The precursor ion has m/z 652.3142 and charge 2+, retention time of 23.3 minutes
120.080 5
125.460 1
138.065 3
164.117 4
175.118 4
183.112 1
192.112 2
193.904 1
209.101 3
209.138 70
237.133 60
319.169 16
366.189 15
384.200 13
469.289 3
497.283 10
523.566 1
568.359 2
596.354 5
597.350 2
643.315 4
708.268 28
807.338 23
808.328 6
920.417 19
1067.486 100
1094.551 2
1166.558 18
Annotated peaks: 175.118 [y1 +R]; 319.169 [y3 +GS]; 708.268 [y7]; 807.338 [y8 +V]; 920.417 [y9 +L]; 1067.486 [y10 +F]; 1166.558 [y11 +V]; 237.133 [b2 +HV]; 384.200 [b3 +F]; 497.283 [b4 +L]; 596.354 [b5 +V]; 366.189 [b3-18]; 209.138 [a2]; 469.289 [a4]; 568.359 [a5]; 120.080 [immonium F]
Best match: HVFLVGGC(+57.02)DGSR
ID confidence: 0.99
Other candidates: none found
Modifications: carbamidomethylation on C8
Mass error: -0.0 ppm
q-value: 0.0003
Observed mass: 1302.614 Da

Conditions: The proteins were cleaved with trypsin. Acquisition: HCD on Orbitrap Exploris 480.